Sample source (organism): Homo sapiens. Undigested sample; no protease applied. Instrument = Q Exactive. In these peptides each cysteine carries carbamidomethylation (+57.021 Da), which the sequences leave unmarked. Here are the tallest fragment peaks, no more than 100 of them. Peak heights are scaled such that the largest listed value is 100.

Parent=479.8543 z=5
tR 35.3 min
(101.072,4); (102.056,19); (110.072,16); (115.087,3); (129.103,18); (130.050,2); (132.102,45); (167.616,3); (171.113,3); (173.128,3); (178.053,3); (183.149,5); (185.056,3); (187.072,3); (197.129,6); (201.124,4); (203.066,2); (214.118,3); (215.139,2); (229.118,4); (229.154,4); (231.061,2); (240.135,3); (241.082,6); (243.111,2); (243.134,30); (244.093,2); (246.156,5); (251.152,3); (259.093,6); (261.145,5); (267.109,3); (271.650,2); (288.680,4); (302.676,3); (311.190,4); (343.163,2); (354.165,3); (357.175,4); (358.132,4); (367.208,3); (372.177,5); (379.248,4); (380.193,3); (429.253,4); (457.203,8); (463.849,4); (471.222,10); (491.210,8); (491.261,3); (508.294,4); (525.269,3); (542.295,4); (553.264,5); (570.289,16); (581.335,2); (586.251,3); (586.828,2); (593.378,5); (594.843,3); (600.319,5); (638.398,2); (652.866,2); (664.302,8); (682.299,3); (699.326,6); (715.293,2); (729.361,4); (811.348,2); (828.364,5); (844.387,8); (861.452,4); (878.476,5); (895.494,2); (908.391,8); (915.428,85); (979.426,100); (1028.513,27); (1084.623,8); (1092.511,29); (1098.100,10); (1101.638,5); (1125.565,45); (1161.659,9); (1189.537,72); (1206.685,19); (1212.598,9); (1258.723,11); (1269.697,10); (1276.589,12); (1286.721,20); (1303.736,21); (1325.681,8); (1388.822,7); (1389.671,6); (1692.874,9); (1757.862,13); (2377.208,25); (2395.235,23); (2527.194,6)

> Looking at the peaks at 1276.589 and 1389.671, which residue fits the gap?
Measured gap 113.082 versus residue mass 113.084: a match to leucine or isoleucine (L/I).

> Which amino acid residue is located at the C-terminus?
A, alanine.

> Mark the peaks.
101.072 -> imm Q | 102.056 -> imm E | 110.072 -> imm H | 246.156 -> y2 | 302.676 -> b5-NH3++ | 311.190 -> b5++ | 379.248 -> b3 | 380.193 -> int LHE | 491.261 -> b4-NH3 | 594.843 -> b10-H2O++ | 600.319 -> y5-CH4SO | 729.361 -> y6-CH4SO | 861.452 -> b7-NH3 | 878.476 -> b7 | 915.428 -> y8-CH4SO | 979.426 -> y8 | 1028.513 -> y9-CH4SO | 1092.511 -> y9 | 1101.638 -> b9-H2O | 1125.565 -> y19-NH3++ | 1206.685 -> b10 | 1212.598 -> y11-CH4SO | 1276.589 -> y11 | 1286.721 -> b11-NH3 | 1303.736 -> b11 | 1325.681 -> y12-CH4SO | 1389.671 -> y12 | 1757.862 -> y15-NH3 | 2395.235 -> precursor

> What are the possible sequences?
KLHELQEKLSPLGEEM[Oxidation]RDRA (prob. 0.99)

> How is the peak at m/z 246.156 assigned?
Identity of m/z 246.156: y2 - the last 2 residues (RA), charge 1+.

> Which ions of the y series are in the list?
y2, y8, y9, y11 and y12.

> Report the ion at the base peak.
m/z 979.426 is y8: the last 8 residues (GEEMRDRA), charge 1+.

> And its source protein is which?
Apolipoprotein A-I (APOA1, P02647), residues 157 to 176.